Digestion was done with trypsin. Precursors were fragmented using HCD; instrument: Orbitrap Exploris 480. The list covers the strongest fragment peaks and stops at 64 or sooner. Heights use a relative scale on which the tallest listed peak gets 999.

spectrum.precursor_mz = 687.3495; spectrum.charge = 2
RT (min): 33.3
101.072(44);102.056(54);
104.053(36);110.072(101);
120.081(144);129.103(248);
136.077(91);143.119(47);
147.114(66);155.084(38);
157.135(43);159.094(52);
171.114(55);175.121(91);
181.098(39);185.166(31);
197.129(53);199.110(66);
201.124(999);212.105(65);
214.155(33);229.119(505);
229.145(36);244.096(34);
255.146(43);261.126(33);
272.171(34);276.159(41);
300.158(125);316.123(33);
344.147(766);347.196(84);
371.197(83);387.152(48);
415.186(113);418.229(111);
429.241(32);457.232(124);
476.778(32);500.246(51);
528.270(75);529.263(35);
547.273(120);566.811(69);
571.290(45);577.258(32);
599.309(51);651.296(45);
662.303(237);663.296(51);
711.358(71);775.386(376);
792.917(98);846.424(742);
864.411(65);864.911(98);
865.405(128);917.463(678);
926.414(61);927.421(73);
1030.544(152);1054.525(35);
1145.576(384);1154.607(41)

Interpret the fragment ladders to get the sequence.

From precursor m/z 687.3495 and charge 2+, the neutral mass comes to 1372.684 Da.

y ions: C-terminus first, starting mass water plus a proton (19.018):
y1 147.114: +128.096 = K
y2 276.159: +129.045 = E
y3 347.196: +71.037 = A
y4 418.229: +71.033 = A
y5 547.273: +129.044 = E
y6 662.303: +115.030 = D
y7 775.386: +113.083 = L/I
y8 846.424: +71.038 = A
y9 917.463: +71.039 = A
y10 1030.544: +113.081 = L/I
y11 1145.576: +115.032 = D
From the last y ion to the intact peptide (MH+): 228.12 = a gap (could be D + L/I, or E + V, in either order)

b series (read from the N-terminus; start 1.007, a proton):
b2 229.119: +228.112 = a gap (could be D + L/I, or E + V, or M + P, in either order)
b3 344.147: +115.028 = D
b4 457.232: +113.085 = L/I
b5 528.270: +71.038 = A
b6 599.309: +71.039 = A

Together the steps give [gap 228.112]DLAALDEAAEK, with each open stretch written as its mass. L is written for L/I.

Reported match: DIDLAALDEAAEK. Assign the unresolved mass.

The gap of 228.112 is DI, calculated 228.111.
Total: 1372.672 Da calculated, 1372.684 Da from the precursor.

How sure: confident, 99%
Matched peaks:
imm(E) 102.056
y(1)-H2O 129.103
y(1) 147.114
a(2) 201.124
b(2) 229.119
y(2) 276.159
int DLA 300.158
b(3) 344.147
y(3) 347.196
int DLAA 371.197
int DEAA 387.152
y(4) 418.229
b(4) 457.232
b(5) 528.270
y(5)-H2O 529.263
y(5) 547.273
b(6) 599.309
y(6) 662.303
y(7) 775.386
y(8) 846.424
y(9) 917.463
y(10) 1030.544
y(11) 1145.576